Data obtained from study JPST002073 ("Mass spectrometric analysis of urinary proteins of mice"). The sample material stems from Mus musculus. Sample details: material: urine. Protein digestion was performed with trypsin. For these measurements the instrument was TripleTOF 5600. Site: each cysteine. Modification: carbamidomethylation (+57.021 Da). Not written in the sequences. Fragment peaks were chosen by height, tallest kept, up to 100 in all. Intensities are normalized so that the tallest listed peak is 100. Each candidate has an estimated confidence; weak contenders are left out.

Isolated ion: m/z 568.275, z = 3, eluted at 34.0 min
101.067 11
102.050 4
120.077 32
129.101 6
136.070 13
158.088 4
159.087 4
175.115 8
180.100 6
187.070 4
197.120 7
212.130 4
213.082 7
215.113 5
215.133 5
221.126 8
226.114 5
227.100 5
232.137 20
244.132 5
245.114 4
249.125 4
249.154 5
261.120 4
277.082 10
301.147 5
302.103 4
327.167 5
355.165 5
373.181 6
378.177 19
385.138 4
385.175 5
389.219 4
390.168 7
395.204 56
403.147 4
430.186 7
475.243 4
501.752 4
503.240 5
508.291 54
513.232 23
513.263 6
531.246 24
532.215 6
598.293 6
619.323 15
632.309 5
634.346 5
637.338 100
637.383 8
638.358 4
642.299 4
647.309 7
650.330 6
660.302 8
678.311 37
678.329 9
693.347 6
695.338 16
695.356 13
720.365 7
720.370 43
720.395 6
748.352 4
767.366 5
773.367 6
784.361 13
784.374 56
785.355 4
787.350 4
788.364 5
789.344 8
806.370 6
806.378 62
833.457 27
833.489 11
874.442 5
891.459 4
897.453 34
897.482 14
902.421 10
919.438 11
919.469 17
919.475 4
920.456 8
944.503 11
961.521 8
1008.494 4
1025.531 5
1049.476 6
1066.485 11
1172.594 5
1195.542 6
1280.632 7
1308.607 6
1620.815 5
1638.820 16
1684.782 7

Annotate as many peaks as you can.
ion	m/z
y2 +GR	232.14
y3 +Y	395.20
y4 +L	508.29
y5 +E	637.34
y6 +M(ox)	784.36
y7 +L	897.45
y8^2 +Q	513.26
y9 +F	1172.59
b2 +KD	244.13
b3 +G	301.15
b4 +E	430.19
b5 +T	531.25
b6 +F	678.31
b7 +Q	806.37
b8 +L	919.44
b9 +M(ox)	1066.49
b10 +E	1195.54
b11 +L	1308.61
y2-NH3	215.11
y3-NH3	378.18
y5-H2O	619.32
y6-CH4SO	720.37
y7-CH4SO	833.46
y8-NH3	1008.49
b2-H2O	226.11
b2-NH3	227.10
b5-H2O	513.23
b6-H2O	660.30
b7-H2O	788.36
b7-NH3	789.34
b8-NH3	902.42
b9-NH3	1049.48
a8	891.46
int GE	187.07
int TF	249.13
int FQL	389.22
int LM(ox)E	390.17
int DGET	403.15

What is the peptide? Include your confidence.
KDGETFQLM(ox)ELYGR 0.99